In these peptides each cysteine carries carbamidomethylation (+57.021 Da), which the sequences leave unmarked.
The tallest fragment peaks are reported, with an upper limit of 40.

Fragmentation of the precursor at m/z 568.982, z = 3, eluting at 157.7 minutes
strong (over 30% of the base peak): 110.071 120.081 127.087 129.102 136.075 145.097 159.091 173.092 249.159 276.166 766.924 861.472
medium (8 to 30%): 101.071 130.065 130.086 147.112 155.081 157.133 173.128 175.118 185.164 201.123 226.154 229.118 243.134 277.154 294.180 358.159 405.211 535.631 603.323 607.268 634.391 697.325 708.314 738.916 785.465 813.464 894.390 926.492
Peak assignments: 147.112 [y1], 294.180 [y2], 634.391 [y5], 766.924 [y13++], 173.092 [b2], 129.102 [y1-H2O], 130.086 [y1-NH3], 277.154 [y2-NH3], 405.211 [y3-NH3], 155.081 [b2-H2O], 145.097 [a2], 101.071 [imm(Q)], 120.081 [imm(F)]
Proposed peptide: TAGPPKEDKFVIQFK
Confidence: fairly high
Monoisotopic mass: 1703.9247 Da
Matched intensity: 35%
From protein: Major sperm protein (Bm1_55755, A0A1S0T0C8)
Position in protein: 110-124
Precursor neutral mass: 1703.924 Da
Order not fixed by the main ion series: T1-A2, G3-F10, V11-Q13

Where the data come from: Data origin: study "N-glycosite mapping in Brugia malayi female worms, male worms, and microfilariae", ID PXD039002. Organism(s): Brugia malayi. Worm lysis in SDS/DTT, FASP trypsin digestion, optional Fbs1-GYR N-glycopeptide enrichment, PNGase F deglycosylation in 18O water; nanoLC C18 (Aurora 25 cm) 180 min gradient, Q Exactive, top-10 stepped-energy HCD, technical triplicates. Sample conditions: material: whole worms; time: adult male; treatment: PNGase F deglycosylation in 18O water; extract: total tryptic peptides (no enrichment). Protein cleavage by trypsin. The data come from Q Exactive.